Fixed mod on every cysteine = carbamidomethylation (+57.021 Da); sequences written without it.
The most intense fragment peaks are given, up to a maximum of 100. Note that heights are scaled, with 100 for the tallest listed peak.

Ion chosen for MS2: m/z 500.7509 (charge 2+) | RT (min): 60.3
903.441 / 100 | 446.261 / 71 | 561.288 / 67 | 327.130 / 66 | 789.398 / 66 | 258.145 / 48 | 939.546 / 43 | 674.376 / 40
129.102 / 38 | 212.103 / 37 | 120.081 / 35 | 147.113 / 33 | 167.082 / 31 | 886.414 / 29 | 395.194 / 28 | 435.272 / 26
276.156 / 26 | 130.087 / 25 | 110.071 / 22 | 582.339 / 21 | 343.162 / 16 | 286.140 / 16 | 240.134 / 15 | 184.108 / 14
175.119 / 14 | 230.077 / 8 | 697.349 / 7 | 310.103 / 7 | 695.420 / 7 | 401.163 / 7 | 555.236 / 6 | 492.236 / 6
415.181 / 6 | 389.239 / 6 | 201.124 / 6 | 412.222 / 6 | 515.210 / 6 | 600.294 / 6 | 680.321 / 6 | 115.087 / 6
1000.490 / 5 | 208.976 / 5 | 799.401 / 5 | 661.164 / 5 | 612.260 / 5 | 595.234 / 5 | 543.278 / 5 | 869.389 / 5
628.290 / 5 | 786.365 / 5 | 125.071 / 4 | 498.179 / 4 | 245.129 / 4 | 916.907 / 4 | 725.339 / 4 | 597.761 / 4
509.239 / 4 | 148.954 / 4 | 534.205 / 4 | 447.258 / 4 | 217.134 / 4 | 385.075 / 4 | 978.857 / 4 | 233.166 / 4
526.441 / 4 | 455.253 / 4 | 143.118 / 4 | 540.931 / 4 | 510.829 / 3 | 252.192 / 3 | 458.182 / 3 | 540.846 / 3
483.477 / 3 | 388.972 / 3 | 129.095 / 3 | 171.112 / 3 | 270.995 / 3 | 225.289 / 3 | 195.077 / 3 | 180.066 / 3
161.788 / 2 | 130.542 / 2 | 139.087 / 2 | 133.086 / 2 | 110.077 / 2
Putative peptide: PNDIDGLEK 99%
Modifications: none
Calculated mass: 999.4873 Da
Error: -0.0 ppm
Intensity explained: 65%
Backbone bonds with an ion: 8 of 8
Protein's organism: Homo sapiens
Precursor neutral mass: 999.487 Da
Order not shown by the fragments: none
Peaks accounted for: 129.102 y1-H2O, 130.087 y1-NH3, 143.118 GL-CO internal, 147.113 y1, 171.112 GL internal, 184.108 a2, 195.077 b2-NH3, 212.103 b2, 230.077 ND internal, 258.145 y2-H2O, 276.156 y2, 286.140 IDG internal, 310.103 b3-NH3, 327.130 b3, 343.162 NDI internal, 389.239 y3, 401.163 DIDG internal, 415.181 DGLE internal, 446.261 y4, 492.236 parent-NH3++, 543.278 y5-H2O, 555.236 b5, 561.288 y5, 595.234 b6-NH3, 612.260 b6, 674.376 y6, 697.349 a7, 725.339 b7, 789.398 y7, 886.414 y8-NH3, 903.441 y8, 1000.490 parent

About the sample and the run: The sample was prepared from Homo sapiens. Fragmented using HCD.